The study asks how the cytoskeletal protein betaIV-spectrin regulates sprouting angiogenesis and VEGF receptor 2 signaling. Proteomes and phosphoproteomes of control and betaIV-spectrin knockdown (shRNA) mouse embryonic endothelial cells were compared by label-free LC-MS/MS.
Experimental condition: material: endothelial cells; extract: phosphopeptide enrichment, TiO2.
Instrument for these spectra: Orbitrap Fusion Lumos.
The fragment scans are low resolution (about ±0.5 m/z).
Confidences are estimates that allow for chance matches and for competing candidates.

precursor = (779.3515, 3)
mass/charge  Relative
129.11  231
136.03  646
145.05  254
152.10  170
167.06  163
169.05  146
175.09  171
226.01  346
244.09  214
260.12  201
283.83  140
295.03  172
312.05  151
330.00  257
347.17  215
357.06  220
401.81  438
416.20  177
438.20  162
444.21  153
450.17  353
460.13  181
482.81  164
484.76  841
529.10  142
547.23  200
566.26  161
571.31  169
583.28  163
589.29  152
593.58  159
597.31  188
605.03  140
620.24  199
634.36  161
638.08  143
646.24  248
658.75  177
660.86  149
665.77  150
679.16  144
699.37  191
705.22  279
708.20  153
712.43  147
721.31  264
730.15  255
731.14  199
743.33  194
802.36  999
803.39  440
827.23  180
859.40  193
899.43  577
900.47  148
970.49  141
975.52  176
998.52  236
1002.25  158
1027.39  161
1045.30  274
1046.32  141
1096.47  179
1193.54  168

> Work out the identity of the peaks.
175.09: y(1) +R; 460.13: y(4) +ATL; 547.23: y(5) +S; 634.36: y(6) +S; 705.22: y(7) +A; 802.36: y(8) +P; 401.81: y(8) 2+; 899.43: y(9) +P; 450.17: y(9) 2+; 646.24: y(12) 2+ +PQS[Phospho]; 1045.30: b(10); 484.76: y(10)-H3PO4 2+; 1096.47: y(11)-H3PO4; 1193.54: y(12)-H3PO4; 1027.39: b(10)-H2O; 145.05: a(2); 803.39: y(8) M+1; 900.47: y(9) M+1; 1046.32: b(10) M+1

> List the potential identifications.
ATGDQDKEEAPQS[Phospho]PPASSATLR, probability 0.98